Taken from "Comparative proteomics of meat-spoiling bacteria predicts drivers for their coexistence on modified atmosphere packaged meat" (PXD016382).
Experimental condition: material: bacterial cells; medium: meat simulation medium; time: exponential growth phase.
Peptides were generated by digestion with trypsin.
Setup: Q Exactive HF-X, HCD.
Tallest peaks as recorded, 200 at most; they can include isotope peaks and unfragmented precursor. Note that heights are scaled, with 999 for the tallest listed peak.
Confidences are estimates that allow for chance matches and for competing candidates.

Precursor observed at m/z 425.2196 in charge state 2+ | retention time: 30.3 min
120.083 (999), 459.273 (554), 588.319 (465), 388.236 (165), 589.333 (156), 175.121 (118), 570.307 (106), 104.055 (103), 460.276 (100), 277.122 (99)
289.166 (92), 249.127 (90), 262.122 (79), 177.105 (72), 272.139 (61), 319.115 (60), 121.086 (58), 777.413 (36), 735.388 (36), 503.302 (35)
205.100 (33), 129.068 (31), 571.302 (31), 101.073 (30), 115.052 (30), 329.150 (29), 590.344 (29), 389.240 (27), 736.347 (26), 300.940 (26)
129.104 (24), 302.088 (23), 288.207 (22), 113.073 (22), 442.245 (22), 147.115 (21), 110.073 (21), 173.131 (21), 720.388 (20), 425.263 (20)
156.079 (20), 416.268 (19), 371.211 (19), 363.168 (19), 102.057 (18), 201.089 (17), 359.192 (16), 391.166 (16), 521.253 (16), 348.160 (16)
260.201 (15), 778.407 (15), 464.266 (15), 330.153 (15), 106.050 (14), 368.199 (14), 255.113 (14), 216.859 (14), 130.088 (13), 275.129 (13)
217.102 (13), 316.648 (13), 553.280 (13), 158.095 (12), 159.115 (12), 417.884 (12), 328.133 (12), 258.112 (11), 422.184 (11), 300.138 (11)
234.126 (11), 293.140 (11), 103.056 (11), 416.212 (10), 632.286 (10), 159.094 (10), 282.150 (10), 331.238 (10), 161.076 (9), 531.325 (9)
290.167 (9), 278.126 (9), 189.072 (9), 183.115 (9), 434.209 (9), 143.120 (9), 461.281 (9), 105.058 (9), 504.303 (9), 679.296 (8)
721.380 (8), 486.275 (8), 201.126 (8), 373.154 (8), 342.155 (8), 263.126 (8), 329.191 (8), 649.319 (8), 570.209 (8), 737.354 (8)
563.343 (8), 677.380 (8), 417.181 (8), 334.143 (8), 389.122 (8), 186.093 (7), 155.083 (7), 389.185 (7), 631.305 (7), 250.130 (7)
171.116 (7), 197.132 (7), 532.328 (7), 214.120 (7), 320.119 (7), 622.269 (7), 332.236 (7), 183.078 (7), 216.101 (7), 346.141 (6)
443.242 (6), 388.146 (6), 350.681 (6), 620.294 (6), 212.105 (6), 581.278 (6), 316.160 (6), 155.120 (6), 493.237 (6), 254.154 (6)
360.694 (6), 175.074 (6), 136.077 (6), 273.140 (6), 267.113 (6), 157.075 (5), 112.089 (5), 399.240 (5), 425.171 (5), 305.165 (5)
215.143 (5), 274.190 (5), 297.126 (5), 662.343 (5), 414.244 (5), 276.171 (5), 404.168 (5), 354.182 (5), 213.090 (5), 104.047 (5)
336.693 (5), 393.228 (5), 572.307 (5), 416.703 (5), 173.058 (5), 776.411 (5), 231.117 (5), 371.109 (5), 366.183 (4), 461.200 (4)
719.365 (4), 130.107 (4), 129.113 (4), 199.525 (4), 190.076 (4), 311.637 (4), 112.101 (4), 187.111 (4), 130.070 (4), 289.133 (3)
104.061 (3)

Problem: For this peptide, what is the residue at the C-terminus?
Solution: The residue is arginine (R).

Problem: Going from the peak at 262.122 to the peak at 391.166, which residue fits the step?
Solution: The difference is 129.044, which corresponds to glutamate (E), residue mass 129.043.

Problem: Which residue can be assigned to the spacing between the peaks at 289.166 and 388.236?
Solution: Delta = 99.070; match: valine (V) (residue mass 99.068).

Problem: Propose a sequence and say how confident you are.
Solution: GGFEAVNR (firm, 99%)

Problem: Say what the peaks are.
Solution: 102.057 = E immonium | 112.089 = R-NH3 immonium | 115.052 = b2 | 120.083 = F immonium | 121.086 = F immonium M+1 | 143.120 = int(AV-CO) | 158.095 = y1-NH3 | 171.116 = int(AV) | 175.121 = y1 | 177.105 = int(GF-CO) | 183.078 = int(EA-H2O) | 201.089 = int(EA) | 205.100 = int(GF) | 214.120 = int(VN) | 234.126 = a3 | 249.127 = int(FE-CO) | 250.130 = int(FE-CO) M+1 | 262.122 = b3 | 263.126 = b3 M+1 | 272.139 = y2-NH3 | 273.140 = y2-NH3 M+1 | 277.122 = int(FE) | 278.126 = int(FE) M+1 | 289.166 = y2 | 290.167 = y2 M+1 | 334.143 = int(GFE) | 348.160 = int(FEA) | 359.192 = y6-H2O++ | 368.199 = y6++ | 371.211 = y3-NH3 | 373.154 = b4-H2O | 388.236 = y3 | 389.240 = y3 M+1 | 391.166 = b4 | 416.212 = parent-H2O++ | 416.703 = parent-NH3++ | 442.245 = y4-NH3 | 459.273 = y4 | 460.276 = y4 M+1 | 461.281 = y4 M+2 | 570.307 = y5-H2O | 588.319 = y5 | 735.388 = y6

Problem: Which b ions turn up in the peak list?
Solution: b2, b3 and b4.

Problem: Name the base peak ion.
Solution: m/z 120.083 corresponds to F immonium, i.e. the immonium ion of phenylalanine.

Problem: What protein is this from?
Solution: ABC transporter substrate-binding protein/permease (KII88_01910, A0AB35FXG3, Leuconostoc gelidum), residues 371 to 378 (other genes whose proteins hold it: 1).

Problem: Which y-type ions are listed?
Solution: y1, y2, y3, y4, y5 and y6.